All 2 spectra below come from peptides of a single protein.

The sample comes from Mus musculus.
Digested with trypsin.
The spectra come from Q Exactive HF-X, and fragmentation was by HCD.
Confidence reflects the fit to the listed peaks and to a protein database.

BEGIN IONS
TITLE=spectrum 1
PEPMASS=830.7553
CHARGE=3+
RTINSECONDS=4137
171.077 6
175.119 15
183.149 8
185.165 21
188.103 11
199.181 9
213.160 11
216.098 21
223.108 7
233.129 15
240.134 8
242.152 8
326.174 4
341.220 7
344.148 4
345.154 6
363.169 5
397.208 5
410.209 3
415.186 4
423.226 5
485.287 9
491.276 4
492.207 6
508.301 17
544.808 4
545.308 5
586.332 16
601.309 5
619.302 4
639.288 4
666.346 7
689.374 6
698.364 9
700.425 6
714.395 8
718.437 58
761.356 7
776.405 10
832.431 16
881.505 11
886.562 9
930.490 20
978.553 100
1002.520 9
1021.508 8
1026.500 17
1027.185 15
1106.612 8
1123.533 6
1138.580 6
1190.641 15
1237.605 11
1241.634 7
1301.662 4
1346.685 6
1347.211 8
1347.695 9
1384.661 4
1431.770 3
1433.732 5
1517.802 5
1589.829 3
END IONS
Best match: NTFEFLKENNFQPYPLPHVR (99%)
Annotation:
175.119 y1+
188.103 a2+
216.098 b2+
345.154 b3-H2O+
363.169 b3+
491.276 y4-NH3+
492.207 b4+
508.301 y4+
619.302 b10++
639.288 b5+
718.437 y6+
881.505 y7+
978.553 y8+
1106.612 y9+
1123.533 b9+
1237.605 b10+
1384.661 b11+

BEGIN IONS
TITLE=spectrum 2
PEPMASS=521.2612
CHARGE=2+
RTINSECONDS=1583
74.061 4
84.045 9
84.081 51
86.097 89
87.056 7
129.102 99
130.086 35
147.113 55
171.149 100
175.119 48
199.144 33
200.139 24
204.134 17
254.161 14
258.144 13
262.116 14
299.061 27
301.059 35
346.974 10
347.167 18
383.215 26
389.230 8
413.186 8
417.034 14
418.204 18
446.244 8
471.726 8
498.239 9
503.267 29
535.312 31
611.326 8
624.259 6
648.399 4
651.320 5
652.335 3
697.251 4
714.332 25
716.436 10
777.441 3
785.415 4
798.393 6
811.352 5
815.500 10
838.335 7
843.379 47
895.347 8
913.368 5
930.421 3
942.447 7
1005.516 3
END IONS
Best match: VVECLDHAR (99%)
Annotation:
84.045 imm(E-H2O)
86.097 imm(L/I)
171.149 a2+
175.119 y1+
199.144 b2+
383.215 y3+
413.186 b4-H2O+
471.726 y8++
498.239 y4+
611.326 y5+
714.332 y6+
843.379 y7+
942.447 y8+

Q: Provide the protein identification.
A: Dual specificity protein kinase CLK3 (Clk3, O35492).

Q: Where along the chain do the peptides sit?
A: VVECLDHAR (170-178), NTFEFLKENNFQPYPLPHVR (242-261).

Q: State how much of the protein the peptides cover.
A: The sequence coverage is 29 of 490 residues, equal to 6%.